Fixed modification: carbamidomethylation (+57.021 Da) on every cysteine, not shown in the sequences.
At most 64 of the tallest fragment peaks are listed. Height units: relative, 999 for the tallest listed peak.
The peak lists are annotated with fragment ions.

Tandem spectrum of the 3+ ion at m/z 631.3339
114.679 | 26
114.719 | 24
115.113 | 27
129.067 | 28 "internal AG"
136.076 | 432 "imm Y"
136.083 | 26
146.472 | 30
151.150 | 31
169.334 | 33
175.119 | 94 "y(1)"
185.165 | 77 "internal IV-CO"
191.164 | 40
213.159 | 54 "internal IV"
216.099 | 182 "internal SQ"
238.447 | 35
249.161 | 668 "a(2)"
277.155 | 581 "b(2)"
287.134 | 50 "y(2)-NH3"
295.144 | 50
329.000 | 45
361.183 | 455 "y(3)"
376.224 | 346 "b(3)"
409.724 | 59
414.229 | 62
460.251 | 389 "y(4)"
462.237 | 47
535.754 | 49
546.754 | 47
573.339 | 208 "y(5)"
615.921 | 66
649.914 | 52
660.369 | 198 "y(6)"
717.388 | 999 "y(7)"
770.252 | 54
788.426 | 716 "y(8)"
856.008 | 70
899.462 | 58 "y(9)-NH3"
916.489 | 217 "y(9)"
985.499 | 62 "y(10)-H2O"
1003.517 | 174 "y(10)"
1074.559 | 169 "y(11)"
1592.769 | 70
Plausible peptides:
* YIVLNSQASQAGSLVGER (prob. 99%)
Formula: C81H134N24O28
Calculated monoisotopic mass: 1890.9799 Da
Mass error: -0.0 ppm
Explained intensity: 87%
Bonds covered: 12 of 17
Protein: B-cell CLL/lymphoma 6 member B protein (BCL6B, Q8N143)
Position in protein: 199-216
Organism: Homo sapiens
Stretches of unproven order: Y1-I2, L4-Q7, G16-E17

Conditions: Source species: Homo sapiens. Proteolytic enzyme: trypsin. Note that fragmentation was by HCD.